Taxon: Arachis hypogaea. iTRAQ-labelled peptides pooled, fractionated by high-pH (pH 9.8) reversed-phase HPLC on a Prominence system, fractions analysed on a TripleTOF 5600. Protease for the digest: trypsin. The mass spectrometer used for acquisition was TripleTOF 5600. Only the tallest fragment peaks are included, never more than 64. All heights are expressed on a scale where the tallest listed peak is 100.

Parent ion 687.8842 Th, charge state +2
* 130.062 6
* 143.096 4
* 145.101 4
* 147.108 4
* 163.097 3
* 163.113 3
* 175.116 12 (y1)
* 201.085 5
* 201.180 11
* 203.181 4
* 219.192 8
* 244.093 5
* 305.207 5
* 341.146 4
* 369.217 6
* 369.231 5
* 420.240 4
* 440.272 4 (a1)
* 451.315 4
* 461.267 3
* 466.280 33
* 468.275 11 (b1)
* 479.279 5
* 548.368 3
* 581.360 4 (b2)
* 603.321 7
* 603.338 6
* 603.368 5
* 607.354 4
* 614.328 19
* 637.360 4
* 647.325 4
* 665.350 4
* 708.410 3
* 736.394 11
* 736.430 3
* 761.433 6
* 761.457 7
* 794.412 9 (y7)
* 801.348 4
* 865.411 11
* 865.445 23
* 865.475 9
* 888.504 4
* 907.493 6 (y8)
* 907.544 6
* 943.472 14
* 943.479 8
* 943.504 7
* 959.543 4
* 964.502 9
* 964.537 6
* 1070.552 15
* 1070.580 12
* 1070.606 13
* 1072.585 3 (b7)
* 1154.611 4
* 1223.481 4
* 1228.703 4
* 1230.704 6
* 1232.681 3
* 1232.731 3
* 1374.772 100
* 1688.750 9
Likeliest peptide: (itraq8)-YISYGALQR
Estimated probability: 90%
PTMs: an iTRAQ 8-plex tag on the N-terminus
Chemical formula: C56[13C]7H99N16[15N]O17
Theoretical neutral mass: 1373.7610 Da
Precursor error: -5.2 ppm
Source protein: Rapid alkalinization factor (Ahy_A06g027378, A0A445CNG2)
Precursor neutral mass: 1373.754 Da
Order not fixed by the main ion series: S3-L7